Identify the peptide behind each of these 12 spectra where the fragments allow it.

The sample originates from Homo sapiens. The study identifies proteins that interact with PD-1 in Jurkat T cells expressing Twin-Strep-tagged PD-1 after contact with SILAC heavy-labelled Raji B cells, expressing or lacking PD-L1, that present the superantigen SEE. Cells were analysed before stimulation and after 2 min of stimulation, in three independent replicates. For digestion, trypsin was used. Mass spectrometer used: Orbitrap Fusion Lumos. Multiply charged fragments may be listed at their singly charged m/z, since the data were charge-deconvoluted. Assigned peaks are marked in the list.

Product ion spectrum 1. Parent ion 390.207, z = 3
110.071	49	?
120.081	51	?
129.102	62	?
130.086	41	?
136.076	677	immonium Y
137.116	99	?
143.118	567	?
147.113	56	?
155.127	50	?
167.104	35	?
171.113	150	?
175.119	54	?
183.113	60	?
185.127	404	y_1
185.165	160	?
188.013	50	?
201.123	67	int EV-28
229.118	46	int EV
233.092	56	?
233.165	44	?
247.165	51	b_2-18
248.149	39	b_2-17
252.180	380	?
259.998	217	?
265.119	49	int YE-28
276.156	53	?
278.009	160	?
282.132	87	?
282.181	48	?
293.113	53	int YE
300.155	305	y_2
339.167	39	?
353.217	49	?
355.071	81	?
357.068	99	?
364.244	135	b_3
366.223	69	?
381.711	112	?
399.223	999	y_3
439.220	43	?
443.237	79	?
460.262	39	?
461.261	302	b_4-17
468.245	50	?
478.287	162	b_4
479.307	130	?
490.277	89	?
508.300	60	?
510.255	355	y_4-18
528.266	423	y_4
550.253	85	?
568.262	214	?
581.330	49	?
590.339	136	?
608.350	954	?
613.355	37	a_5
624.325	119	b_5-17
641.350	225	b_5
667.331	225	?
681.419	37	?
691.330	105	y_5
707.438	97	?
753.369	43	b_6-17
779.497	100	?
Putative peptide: K[Label:13C(6)15N(2)]QVNYEVDR[Label:13C(6)15N(4)] - 0.99
Theoretical neutral mass: 1167.6003 Da
Matched intensity: 46%
Protein's organism: Homo sapiens
Residues the ladder does not order: K1-V3

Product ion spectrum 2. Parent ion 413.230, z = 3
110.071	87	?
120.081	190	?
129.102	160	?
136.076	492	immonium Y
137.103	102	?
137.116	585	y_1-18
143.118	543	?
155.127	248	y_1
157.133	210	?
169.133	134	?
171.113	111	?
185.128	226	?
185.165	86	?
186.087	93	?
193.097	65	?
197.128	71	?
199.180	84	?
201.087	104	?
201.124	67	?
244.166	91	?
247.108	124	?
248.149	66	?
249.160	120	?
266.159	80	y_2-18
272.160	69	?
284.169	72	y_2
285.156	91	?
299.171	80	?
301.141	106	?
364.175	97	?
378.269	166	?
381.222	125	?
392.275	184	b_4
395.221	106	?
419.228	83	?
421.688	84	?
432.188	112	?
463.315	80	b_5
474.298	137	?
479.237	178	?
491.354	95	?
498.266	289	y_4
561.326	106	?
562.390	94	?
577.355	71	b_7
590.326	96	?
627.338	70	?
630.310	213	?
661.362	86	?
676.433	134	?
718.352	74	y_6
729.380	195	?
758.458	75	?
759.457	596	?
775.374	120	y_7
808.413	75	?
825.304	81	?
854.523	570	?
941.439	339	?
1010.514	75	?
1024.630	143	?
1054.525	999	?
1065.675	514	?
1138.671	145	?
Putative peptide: K[Label:13C(6)15N(2)]ALAAGGYDVEK[Label:13C(6)15N(2)] - 0.95
Theoretical neutral mass: 1236.6685 Da
Matched intensity: 21%
Protein's organism: Homo sapiens
Residues the ladder does not order: K1-A4, D9-V10

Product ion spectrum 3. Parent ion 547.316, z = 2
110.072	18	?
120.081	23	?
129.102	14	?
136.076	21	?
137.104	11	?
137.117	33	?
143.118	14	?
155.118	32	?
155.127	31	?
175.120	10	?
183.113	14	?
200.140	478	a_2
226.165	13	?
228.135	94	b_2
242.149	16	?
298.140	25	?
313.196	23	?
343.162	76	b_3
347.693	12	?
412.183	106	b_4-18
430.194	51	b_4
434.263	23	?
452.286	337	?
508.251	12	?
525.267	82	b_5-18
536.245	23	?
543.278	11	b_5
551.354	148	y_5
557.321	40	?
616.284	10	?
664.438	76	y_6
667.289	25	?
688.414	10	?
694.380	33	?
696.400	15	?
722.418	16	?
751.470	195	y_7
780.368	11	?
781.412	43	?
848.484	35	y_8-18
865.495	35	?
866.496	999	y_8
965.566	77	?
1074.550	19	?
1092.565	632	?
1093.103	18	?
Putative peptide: VQDSLGPVLR[Label:13C(6)15N(4)] - 0.80

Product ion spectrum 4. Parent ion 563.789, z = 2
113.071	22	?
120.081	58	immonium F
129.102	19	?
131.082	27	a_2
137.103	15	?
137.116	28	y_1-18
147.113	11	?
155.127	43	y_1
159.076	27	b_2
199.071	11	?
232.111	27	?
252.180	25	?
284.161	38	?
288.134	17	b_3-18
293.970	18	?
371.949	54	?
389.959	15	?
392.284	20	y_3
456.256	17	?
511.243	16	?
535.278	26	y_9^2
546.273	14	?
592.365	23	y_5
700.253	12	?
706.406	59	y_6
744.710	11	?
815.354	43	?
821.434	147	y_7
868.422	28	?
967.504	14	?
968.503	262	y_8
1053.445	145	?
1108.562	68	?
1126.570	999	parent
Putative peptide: GTFDNAETK[Label:13C(6)15N(2)]K[Label:13C(6)15N(2)] - 0.99
Theoretical neutral mass: 1125.5637 Da
Matched intensity: 74%
Protein's organism: Homo sapiens
Residues the ladder does not order: A6-E7, T8-K9

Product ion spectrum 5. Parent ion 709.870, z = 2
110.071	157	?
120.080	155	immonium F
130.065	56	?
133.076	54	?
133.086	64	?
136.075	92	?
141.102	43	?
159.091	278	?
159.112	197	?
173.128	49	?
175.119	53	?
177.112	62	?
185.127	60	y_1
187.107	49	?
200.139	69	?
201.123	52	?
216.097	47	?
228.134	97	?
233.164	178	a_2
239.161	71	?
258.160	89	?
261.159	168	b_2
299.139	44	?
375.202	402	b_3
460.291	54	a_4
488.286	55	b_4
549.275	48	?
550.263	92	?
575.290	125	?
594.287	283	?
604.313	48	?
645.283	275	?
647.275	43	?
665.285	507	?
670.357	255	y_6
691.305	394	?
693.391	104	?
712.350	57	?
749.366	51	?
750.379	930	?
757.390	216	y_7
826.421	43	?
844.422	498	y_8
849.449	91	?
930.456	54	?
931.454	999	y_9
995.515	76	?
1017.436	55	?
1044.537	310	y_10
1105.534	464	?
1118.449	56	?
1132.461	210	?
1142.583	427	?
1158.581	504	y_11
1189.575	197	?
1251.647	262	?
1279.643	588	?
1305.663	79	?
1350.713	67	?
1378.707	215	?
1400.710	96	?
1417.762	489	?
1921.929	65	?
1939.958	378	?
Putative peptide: FLNLSSSPSMAVR[Label:13C(6)15N(4)] - 0.99
Theoretical neutral mass: 1417.7263 Da
Matched intensity: 31%
Protein's organism: Homo sapiens
Residues the ladder does not order: F1-L2, P8-V12

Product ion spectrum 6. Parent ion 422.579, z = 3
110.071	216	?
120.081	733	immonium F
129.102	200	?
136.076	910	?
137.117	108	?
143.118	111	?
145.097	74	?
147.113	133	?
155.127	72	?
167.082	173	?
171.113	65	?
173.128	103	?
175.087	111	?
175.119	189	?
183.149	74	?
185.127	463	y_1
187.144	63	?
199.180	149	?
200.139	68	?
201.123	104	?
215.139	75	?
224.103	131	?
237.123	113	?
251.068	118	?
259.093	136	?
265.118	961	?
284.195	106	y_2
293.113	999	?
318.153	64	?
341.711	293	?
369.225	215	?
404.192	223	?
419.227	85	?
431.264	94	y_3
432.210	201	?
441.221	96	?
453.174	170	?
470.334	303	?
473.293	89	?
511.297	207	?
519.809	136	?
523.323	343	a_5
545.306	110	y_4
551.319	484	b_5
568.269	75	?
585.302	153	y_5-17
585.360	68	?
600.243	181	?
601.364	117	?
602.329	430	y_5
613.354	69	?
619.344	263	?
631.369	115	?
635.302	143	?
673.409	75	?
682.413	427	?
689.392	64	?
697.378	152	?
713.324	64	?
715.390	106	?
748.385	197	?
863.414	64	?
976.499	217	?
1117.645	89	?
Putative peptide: SSR[Label:13C(6)15N(4)]PLLGNFVR[Label:13C(6)15N(4)] - 0.99
Theoretical neutral mass: 1264.7155 Da
Matched intensity: 23%
Protein's organism: Homo sapiens
Residues the ladder does not order: S1-L5

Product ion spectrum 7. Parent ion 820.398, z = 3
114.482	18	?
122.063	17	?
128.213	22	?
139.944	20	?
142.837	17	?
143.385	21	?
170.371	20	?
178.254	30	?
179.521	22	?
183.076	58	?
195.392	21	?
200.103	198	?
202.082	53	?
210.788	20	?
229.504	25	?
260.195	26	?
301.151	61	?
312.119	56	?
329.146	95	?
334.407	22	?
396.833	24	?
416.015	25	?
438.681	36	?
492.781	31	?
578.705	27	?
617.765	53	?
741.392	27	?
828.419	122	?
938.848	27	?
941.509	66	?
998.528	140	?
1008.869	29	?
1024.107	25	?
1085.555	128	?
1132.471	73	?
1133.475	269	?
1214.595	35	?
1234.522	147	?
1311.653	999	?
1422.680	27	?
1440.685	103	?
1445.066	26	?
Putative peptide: no reliable match

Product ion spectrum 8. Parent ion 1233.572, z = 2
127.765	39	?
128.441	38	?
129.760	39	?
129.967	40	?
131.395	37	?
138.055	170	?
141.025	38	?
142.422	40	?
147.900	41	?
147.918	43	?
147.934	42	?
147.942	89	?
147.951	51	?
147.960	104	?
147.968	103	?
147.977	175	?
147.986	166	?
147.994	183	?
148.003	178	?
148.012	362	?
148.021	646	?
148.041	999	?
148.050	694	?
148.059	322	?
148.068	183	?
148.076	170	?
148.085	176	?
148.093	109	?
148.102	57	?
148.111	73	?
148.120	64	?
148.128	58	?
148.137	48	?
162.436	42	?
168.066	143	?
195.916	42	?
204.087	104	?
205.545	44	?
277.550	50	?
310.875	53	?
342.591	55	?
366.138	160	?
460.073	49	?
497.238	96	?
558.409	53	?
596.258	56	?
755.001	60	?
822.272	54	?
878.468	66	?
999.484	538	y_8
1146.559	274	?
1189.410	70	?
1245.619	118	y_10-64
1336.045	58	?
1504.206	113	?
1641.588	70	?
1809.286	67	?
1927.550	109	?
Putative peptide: MNWIDAPDDVFYM[Oxidation]ATEETR[Label:13C(6)15N(4)]K[Label:13C(6)15N(2)] - 0.30 or M[Oxidation]NWIDAPDDVFYMATEETR[Label:13C(6)15N(4)]K[Label:13C(6)15N(2)] - 0.20
Positional isomers that this scan does not fully resolve.

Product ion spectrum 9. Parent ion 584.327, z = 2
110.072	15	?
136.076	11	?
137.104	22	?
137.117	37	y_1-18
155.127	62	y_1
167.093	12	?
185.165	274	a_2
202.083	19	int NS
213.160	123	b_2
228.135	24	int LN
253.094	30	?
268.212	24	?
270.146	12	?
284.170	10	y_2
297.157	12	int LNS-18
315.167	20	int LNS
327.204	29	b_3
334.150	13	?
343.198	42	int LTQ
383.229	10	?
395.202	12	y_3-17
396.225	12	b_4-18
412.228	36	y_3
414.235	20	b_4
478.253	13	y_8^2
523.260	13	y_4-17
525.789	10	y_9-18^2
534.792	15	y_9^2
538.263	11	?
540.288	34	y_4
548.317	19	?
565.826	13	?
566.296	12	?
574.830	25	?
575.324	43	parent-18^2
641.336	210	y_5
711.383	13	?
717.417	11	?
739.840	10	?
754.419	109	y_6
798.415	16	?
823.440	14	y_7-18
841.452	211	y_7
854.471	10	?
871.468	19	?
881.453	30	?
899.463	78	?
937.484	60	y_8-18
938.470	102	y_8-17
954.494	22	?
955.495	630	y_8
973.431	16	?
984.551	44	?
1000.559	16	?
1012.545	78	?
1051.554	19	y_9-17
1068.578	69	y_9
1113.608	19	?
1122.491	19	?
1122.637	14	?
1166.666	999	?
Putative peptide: VLNSLTQQEK[Label:13C(6)15N(2)] - 0.99
Theoretical neutral mass: 1166.6387 Da
Matched intensity: 58%
Protein's organism: Homo sapiens
Residues the ladder does not order: none

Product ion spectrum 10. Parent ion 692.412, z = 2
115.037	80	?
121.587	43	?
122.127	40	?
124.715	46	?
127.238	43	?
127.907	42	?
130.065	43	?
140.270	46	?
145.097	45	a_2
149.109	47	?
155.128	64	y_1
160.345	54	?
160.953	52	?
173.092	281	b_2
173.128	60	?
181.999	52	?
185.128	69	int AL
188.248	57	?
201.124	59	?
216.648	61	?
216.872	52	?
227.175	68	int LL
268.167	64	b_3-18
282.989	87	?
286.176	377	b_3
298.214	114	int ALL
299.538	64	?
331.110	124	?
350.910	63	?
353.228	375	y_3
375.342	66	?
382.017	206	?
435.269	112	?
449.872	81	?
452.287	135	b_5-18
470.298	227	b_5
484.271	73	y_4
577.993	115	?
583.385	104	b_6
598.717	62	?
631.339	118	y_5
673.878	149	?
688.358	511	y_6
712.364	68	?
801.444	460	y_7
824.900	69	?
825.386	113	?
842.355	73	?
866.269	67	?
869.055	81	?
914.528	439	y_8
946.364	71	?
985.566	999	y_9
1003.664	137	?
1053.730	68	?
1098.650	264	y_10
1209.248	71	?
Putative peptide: TALLAIIGFMPTK[Label:13C(6)15N(2)] - 0.99
Theoretical neutral mass: 1382.8087 Da
Matched intensity: 63%
Protein's organism: Homo sapiens
Residues the ladder does not order: T1-A2, P11-T12

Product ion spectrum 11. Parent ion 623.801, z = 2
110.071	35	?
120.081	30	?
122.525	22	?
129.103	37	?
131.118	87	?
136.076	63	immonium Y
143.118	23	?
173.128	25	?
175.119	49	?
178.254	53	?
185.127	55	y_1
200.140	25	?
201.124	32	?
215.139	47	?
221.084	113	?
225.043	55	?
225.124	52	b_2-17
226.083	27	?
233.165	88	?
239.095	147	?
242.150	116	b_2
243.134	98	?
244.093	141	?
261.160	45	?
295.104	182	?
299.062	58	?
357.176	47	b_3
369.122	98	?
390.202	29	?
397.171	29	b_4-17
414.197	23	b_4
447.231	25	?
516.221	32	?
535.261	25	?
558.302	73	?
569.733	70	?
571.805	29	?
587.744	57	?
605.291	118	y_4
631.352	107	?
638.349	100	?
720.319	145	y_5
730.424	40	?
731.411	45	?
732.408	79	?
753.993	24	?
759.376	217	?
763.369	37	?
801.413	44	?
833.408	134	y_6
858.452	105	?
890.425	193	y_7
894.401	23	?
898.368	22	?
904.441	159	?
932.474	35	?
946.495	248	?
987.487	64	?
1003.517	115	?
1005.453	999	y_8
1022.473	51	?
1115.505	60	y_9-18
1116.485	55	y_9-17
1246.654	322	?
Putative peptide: LQDGLDQYER[Label:13C(6)15N(4)] - 0.99
Theoretical neutral mass: 1245.5865 Da
Matched intensity: 36%
Protein's organism: Homo sapiens
Residues the ladder does not order: L1-Q2, Q7-E9

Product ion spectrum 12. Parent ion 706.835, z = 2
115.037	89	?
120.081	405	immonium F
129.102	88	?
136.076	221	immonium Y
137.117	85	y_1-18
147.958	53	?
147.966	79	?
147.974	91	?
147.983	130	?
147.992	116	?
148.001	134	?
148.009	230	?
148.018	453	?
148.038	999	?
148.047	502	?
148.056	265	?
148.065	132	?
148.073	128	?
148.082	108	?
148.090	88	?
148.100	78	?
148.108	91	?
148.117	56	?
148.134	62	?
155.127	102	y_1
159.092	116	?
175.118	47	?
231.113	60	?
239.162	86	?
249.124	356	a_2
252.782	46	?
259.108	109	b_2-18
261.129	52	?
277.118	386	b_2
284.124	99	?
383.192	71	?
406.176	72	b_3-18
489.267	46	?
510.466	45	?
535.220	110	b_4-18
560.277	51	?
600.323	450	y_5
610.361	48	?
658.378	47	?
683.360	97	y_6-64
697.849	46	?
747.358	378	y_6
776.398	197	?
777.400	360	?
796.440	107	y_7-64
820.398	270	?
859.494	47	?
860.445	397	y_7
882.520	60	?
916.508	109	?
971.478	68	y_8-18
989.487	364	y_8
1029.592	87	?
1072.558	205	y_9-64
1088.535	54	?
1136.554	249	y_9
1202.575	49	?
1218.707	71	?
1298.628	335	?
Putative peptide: EFFEIM[Oxidation]PNYAK[Label:13C(6)15N(2)] - 0.99
Theoretical neutral mass: 1411.6573 Da
Matched intensity: 39%
Protein's organism: Homo sapiens
Residues the ladder does not order: E1-F2, P7-A10